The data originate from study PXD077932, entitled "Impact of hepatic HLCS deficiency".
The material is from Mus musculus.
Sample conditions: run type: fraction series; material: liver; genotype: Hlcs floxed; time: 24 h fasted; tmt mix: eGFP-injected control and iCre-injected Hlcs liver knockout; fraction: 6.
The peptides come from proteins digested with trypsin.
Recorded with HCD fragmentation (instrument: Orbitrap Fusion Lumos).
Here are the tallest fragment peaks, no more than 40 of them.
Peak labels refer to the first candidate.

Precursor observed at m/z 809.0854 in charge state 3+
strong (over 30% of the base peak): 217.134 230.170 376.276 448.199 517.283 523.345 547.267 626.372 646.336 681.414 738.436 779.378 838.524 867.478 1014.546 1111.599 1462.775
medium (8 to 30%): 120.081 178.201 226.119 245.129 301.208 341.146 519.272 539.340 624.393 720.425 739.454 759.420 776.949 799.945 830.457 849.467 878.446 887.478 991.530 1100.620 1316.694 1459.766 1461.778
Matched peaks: 738.44 is y5 | 448.20 is b3 | 376.28 is y1 | 230.17 is intact tag | 547.27 is b4 | 646.34 is b5 | 867.48 is y6 | 523.35 is y2 | 1111.60 is y8 | 681.41 is y4 | 217.13 is int. PF-CO | 1014.55 is y7 | 887.48 is b8 | 759.42 is b6 | 849.47 is y6-H2O | 624.39 is y3 | 830.46 is b7 | 245.13 is int. PF | 341.15 is int. PQD | 120.08 is immonium F | 226.12 is int. PQ | 720.43 is y5-H2O | 519.27 is a4
Leading candidate: YFHVVIAGPQDSPFEGGTFK[TMT6plex]
ID confidence: 99%
Other contenders: none
Formula: C112[13C]4H166N25[15N]O31; Monoisotopic mass: 2424.2317 Da; Matched intensity: 66%; Backbone bonds with an ion: 14 of 19; Source protein: Ubiquitin-conjugating enzyme E2 N (Ube2n, P61089); Protein positions: 34-53; Neutral mass: 2424.234 Da